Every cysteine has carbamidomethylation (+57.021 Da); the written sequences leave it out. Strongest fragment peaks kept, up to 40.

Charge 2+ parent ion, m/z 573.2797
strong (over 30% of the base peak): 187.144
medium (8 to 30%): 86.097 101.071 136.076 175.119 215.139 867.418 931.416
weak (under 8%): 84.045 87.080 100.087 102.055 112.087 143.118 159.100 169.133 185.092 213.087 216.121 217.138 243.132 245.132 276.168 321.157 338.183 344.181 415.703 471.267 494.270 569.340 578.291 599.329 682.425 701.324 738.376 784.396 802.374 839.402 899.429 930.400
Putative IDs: {"TLETTM(diox)VYR": 0.85}
Molecular formula: C48H80N12O18S; Theoretical neutral mass: 1144.5434 Da; Precursor error: +1.2 ppm; Intensity explained: 70%; Bond coverage: 5 of 8; Precursor neutral mass: 1144.545 Da
Annotation:
ion	m/z
imm(E-H2O)	84.045
imm(L/I)	86.097
imm(E)	102.055
imm(R-NH3)	112.087
imm(Y)	136.076
y1	175.119
a2	187.144
b2	215.139
LE internal	243.132
y2-NH3	321.157
y2	338.183
b3	344.181
y5	701.324
y6	802.374
y7	931.416

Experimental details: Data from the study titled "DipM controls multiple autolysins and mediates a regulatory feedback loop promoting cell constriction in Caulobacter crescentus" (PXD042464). The specimen is from Caulobacter vibrioides. Sample details: strain: NA1000 derivative; material: cells; extract: anti-FLAG co-immunoprecipitation after formaldehyde crosslinking. Proteolysis: trypsin. Acquired on Q Exactive Plus with HCD.